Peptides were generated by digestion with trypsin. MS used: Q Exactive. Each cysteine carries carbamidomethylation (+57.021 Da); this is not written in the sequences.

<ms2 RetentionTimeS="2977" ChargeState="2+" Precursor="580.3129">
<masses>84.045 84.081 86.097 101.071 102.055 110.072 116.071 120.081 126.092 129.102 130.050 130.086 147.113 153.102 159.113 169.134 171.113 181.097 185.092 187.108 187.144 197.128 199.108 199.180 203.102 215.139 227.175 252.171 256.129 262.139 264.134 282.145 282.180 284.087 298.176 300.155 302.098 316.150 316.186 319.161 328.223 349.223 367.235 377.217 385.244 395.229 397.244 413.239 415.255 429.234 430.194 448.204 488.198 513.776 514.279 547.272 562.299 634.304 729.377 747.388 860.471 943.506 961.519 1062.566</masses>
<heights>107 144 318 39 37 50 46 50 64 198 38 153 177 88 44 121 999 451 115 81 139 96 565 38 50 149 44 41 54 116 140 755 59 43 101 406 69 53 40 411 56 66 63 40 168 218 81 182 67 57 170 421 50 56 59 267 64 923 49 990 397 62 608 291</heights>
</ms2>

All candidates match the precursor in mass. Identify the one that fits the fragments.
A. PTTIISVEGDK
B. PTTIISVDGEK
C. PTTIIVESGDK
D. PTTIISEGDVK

Answer: A
Matched ions (b and y): 13 for A, 11 for B, 11 for C and 10 for D.

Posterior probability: 0.99
Fragment annotation: 147.113 y1; 262.139 y2; 319.161 y3; 448.204 y4; 547.272 y5; 634.304 y6; 747.388 y7; 860.471 y8; 961.519 y9; 1062.566 y10; 199.108 b2; 300.155 b3; 413.239 b4; 129.102 y1-H2O; 130.086 y1-NH3; 430.194 y4-H2O; 729.377 y7-H2O; 943.506 y9-H2O; 181.097 b2-H2O; 282.145 b3-H2O; 395.229 b4-H2O; 171.113 a2; 385.244 a4; 159.113 int SV-CO; 185.092 int TT-H2O; 187.108 int SV; 187.144 int TI-CO; 197.128 int TI-H2O; 199.180 int II-CO; 203.102 int TT; 215.139 int TI; 227.175 int II; 284.087 int EGD-H2O; 298.176 int TTI-H2O; 302.098 int EGD; 316.150 int SVE; 316.186 int TTI; 328.223 int TII; 415.255 int TIIS; 429.234 int ISVE; 84.045 E-H2O immonium; 84.081 K-NH3 immonium; 86.097 L/I immonium; 102.055 E immonium